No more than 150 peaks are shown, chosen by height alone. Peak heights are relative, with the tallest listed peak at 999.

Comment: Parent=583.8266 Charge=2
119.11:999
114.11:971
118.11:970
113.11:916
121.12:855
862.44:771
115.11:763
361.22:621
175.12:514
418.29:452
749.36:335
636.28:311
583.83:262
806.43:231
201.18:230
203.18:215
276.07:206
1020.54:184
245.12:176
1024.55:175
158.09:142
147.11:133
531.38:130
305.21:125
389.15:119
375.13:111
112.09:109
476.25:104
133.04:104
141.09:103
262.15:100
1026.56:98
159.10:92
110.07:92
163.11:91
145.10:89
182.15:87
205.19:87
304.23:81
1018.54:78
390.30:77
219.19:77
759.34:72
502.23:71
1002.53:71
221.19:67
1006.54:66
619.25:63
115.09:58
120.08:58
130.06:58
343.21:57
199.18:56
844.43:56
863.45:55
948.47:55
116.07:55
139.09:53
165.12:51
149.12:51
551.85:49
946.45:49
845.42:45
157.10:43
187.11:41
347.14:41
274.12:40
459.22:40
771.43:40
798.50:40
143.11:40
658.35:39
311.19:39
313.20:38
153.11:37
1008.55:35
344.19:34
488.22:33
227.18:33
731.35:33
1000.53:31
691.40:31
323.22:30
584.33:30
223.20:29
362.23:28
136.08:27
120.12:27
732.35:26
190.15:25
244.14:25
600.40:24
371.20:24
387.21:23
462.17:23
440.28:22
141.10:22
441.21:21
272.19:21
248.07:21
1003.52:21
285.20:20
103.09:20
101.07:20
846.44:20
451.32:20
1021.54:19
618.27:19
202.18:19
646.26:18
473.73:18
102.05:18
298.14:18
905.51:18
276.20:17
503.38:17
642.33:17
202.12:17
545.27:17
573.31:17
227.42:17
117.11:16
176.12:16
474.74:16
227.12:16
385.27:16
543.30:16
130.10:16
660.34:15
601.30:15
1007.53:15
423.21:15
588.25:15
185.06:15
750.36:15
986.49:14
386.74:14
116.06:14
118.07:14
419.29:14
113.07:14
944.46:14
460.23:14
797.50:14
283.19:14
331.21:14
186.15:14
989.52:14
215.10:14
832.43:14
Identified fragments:
175.12	y1 +R
262.15	y2 +S
361.22	y3 +V
476.25	y4 +D
636.28	y5 +C(cam)
749.36	y6 +I
418.29	b1 +(itraq8)-L
531.38	b2 +I
691.40	b3 +C(cam)
806.43	b4 +D
905.51	b5 +V
158.09	y1-NH3
244.14	y2-H2O
245.12	y2-NH3
343.21	y3-H2O
344.19	y3-NH3
459.22	y4-NH3
618.27	y5-H2O
619.25	y5-NH3
731.35	y6-H2O
390.30	a1
503.38	a2
583.83	parent++
375.13	int. C(cam)DV
389.15	int. IC(cam)D
462.17	int. C(cam)DVS
488.22	int. IC(cam)DV
112.09	Imm-R-NH3
133.04	Imm-C(cam)
113.11	reporter
114.11	reporter
115.11	reporter
117.11	reporter
118.11	reporter
119.11	reporter
120.12	reporter
121.12	reporter
176.12	y1 M+1
362.23	y3 M+1
419.29	b1 M+1
460.23	y4-NH3 M+1
584.33	parent++ M+1
750.36	y6 M+1
Potential peptides:
  (itraq8)-LIC(cam)DVSR: 99%
Molecular formula: C42[13C]7H87N14[15N]O15S
Theoretical neutral mass: 1165.6432 Da
Matched intensity: 64%
Bond coverage: 6 of 6
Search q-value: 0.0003
Order taken from the database: none

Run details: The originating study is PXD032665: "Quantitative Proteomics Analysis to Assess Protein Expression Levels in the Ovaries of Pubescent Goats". Species sampled: Capra hircus. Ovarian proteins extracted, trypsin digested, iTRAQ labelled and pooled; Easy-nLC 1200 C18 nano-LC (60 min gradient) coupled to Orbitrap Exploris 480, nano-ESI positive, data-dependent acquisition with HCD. Recorded for this sample: strain: Anhui white goat; material: ovary; itraq mix: prepubertal and pubertal ovaries. Proteolysis: trypsin.